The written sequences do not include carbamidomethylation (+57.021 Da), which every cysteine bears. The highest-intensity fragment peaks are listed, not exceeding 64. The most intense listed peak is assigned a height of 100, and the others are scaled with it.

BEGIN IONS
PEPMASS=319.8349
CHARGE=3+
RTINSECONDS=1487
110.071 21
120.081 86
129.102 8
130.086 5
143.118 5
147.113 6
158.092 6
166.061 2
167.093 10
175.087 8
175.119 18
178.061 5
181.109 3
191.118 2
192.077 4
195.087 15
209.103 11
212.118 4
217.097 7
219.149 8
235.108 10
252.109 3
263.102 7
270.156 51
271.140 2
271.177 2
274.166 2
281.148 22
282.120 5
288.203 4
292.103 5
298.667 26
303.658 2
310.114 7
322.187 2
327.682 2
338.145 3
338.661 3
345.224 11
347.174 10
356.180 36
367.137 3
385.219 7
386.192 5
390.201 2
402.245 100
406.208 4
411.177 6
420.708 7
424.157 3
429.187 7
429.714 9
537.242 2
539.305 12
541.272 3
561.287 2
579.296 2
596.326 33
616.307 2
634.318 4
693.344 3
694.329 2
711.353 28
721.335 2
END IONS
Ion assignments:
- 175.119: y1
- 288.203: y2
- 345.224: y3
- 402.245: y4
- 539.305: y5
- 270.156: y5++
- 596.326: y6
- 298.667: y6++
- 711.353: y7
- 356.180: y7++
- 429.714: y8++
- 158.092: y1-NH3
- 271.177: y2-NH3
- 385.219: y4-NH3
- 579.296: y6-NH3
- 693.344: y7-H2O
- 694.329: y7-NH3
- 347.174: y7-H2O++
- 420.708: y8-H2O++
- 219.149: a2
- 167.093: internal GH-CO
- 195.087: internal GH
- 235.108: internal FD-CO
- 252.109: internal GHG
- 263.102: internal FD
- 310.114: internal DGH
- 367.137: internal DGHG
- 110.071: H immonium
- 120.081: F immonium
Proposed peptide: VFDGHGGIR (prob. 0.99)
Modified residues: none
Molecular formula: C42H64N14O12
Precursor error: +0.1 ppm
Matched intensity: 77%
Cleavages seen: 8 of 8
From protein: Integrin-linked kinase-associated serine/threonine phosphatase 2C (ILKAP, Q9H0C8)
Position in protein: 150-158
Species: Homo sapiens
Neutral mass: 956.483 Da

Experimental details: The sample was taken from Homo sapiens. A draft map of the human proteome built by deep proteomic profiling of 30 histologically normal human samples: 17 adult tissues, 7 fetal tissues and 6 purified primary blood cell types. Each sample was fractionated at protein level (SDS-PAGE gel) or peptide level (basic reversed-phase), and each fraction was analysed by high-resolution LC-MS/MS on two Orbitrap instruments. Conditions of this sample: clinical group: histologically normal; time: adult; material: B cells; extract: basic reversed-phase peptide fractionation; method: basic reversed-phase fractionation, LTQ Orbitrap Elite; fraction: 09. The method of fragmentation was HCD.